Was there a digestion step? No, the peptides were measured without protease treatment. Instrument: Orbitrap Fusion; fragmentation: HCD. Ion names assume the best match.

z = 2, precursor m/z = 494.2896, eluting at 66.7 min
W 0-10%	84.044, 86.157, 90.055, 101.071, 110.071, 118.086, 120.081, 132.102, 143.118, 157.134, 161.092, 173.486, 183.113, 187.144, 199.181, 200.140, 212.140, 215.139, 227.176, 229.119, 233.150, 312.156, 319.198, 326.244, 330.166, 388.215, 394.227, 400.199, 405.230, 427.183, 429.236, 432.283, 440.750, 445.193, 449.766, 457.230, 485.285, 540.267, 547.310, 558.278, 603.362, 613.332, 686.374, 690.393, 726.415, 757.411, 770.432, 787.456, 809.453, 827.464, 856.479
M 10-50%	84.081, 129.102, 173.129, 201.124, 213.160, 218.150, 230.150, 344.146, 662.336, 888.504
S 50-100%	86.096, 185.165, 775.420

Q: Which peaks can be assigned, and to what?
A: 84.081 imm K-NH3, 86.096 imm L/I, 90.055 y1, 185.165 a2, 187.144 LT-CO internal, 199.181 LL-CO internal, 200.140 y2-H2O, 201.124 y2-NH3, 212.140 TK-H2O internal, 213.160 b2, 215.139 LT internal, 218.150 y2, 227.176 LL internal, 229.119 LD internal, 230.150 TK internal, 312.156 DLT-H2O internal, 319.198 y3, 326.244 b3, 330.166 DLT internal, 344.146 LDD internal, 388.215 y7++, 432.283 y4, 445.193 DDLT internal, 449.766 b8++, 457.230 LLDD internal, 485.285 prec-H2O++, 547.310 y5, 662.336 y6, 757.411 y7-H2O, 770.432 b7, 775.420 y7, 888.504 y8

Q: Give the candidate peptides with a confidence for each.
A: VLLDDLTKA
How sure: 99%
Alternatives: nothing close

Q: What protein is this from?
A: Cilia- and flagella-associated protein 54 (CFAP54, Q96N23), residues 2484 to 2492.

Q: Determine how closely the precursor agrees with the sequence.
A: Theory gives m/z 494.2897; the error is then -0.2 ppm.